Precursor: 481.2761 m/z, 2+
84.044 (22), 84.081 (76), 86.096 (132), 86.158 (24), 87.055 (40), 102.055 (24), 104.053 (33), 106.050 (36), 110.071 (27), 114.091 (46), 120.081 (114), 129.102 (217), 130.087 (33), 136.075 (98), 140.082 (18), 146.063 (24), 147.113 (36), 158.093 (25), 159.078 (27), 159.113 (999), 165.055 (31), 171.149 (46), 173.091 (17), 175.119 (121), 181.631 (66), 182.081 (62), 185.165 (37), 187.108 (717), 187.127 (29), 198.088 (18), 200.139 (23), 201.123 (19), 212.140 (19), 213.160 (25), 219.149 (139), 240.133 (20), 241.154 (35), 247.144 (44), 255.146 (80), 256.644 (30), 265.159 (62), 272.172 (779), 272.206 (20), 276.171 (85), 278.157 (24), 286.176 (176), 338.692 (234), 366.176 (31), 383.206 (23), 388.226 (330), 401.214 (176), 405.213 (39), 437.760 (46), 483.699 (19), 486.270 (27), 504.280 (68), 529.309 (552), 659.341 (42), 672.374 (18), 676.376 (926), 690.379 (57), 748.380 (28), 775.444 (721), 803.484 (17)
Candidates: {"SVVFKEPR": "99%"}
Chemical formula: C44H72N12O12 | Theoretical neutral mass: 960.5393 Da | Precursor mass error: -1.7 ppm | Cleavages seen: 7 of 7 | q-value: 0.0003 | Precursor neutral mass: 960.538 Da | Stretches of unproven order: none
Explained peaks: {"84.044": "E-H2O immonium", "84.081": "K-NH3 immonium", "102.055": "E immonium", "120.081": "F immonium", "158.093": "y1-NH3", "159.113": "a2", "175.119": "y1", "187.108": "b2", "219.149": "VF-CO internal", "247.144": "VF internal", "255.146": "y2-NH3", "256.644": "y4-NH3++", "265.159": "y4++", "272.172": "y2", "276.171": "FK internal", "286.176": "b3", "338.692": "y5++", "383.206": "y3-H2O", "388.226": "y6++", "401.214": "y3", "405.213": "FKE internal", "437.760": "y7++", "504.280": "VFKE internal", "529.309": "y4", "672.374": "b6-H2O", "676.376": "y5", "690.379": "b6", "775.444": "y6"}

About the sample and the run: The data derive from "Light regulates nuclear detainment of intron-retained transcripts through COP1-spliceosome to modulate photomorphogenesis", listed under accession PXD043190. Sample species: Arabidopsis thaliana. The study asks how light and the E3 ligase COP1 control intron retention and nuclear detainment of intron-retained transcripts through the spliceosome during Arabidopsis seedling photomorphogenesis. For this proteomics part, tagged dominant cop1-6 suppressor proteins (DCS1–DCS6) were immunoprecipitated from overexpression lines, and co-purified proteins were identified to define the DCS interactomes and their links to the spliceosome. The peptides result from digestion with trypsin. The mass spectrometer used was Orbitrap Fusion, with HCD as the fragmentation method.